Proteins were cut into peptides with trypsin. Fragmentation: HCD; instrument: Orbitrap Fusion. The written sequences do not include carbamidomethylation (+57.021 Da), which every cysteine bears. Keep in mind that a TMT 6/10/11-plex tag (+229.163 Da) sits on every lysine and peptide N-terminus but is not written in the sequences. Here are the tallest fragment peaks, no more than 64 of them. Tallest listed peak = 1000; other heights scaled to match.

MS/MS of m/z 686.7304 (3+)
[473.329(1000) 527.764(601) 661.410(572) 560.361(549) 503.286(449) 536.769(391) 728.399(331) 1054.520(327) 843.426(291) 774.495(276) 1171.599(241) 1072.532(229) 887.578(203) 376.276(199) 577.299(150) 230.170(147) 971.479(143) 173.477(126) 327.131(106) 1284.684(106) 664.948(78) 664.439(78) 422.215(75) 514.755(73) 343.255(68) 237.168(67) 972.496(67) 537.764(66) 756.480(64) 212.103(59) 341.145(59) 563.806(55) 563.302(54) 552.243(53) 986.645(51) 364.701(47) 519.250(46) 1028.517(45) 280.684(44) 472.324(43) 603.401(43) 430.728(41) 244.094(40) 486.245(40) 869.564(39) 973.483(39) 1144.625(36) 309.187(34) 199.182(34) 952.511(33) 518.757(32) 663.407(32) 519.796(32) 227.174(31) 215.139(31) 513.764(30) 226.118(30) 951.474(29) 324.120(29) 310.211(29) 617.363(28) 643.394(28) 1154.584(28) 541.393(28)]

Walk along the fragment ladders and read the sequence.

Precursor m/z 686.7304 at 3+ works out to 2057.169 Da neutral mass.

Stepping through the y ions from the C-terminus, beginning from water plus a proton (19.018):
y1 376.276: +357.258 = K(+229.16)
y2 473.329: +97.053 = P
y3 560.361: +87.032 = S
y4 661.410: +101.049 = T
y5 774.495: +113.085 = L/I
y6 887.578: +113.083 = L/I
y7 986.645: +99.067 = V
From the last y ion up to MH+: 1071.53 = an unread stretch

The b ions, taken from the N-terminus, build up from a proton (1.007):
b1 343.255: +342.248 = L/I with the terminal +229.16
b2 503.286: +160.031 = C(+57.02)
b4 728.399: +225.113 = tentatively P + Q, order unknown
b5 843.426: +115.027 = D
b6 971.479: +128.053 = Q
b7 1072.532: +101.053 = T
b8 1171.599: +99.067 = V
b9 1284.684: +113.085 = L/I

Putting the steps together: LC(225.113 Da)DQTVLLTSPK. This is not a full sequence. L stands for leucine or isoleucine, which have the same mass.

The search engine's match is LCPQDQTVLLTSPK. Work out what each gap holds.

The gap of 225.113 is PQ, calculated 225.111.
Its calculated mass is 2057.160 Da, and the precursor gives 2057.169.

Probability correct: 0.99
Annotated peaks:
| m/z | ion |
|---|---|
| 473.329 | y2 |
| 661.410 | y4 |
| 560.361 | y3 |
| 503.286 | b2 |
| 728.399 | b4 |
| 1054.520 | b7-H2O |
| 843.426 | b5 |
| 774.495 | y5 |
| 1171.599 | b8 |
| 1072.532 | b7 |
| 887.578 | y6 |
| 376.276 | y1 |
| 230.170 | tag ion |
| 971.479 | b6 |
| 1284.684 | b9 |
| 343.255 | b1 |
| 237.168 | y2 2+ |
| 756.480 | y5-H2O |
| 341.145 | int PQD |
| 986.645 | y7 |
| 280.684 | y3 2+ |
| 244.094 | int QD |
| 869.564 | y6-H2O |
| 199.182 | int LL-CO |
| 227.174 | int LL |
| 215.139 | int LT |
| 226.118 | int PQ |
| 643.394 | y4-H2O |